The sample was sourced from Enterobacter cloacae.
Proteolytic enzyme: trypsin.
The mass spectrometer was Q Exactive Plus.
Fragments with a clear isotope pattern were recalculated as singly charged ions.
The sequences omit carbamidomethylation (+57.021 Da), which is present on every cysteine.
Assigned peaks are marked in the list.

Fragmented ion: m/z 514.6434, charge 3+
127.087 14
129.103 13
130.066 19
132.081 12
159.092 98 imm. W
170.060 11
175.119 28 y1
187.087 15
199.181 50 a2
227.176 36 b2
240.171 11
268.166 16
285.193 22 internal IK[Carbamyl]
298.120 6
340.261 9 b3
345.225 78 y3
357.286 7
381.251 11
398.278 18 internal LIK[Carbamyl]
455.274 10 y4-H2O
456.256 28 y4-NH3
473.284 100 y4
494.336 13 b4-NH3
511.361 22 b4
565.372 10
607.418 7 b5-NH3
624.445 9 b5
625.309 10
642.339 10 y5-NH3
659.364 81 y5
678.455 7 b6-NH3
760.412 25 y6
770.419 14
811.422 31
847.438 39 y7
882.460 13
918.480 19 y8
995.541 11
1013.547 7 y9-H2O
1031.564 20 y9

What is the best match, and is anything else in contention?
ILIK[Carbamyl]LASTWQGIR
Confidence: 0.90

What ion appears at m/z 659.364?
The peak at m/z 659.364 is y5: the last 5 residues (WQGIR), charge 1+.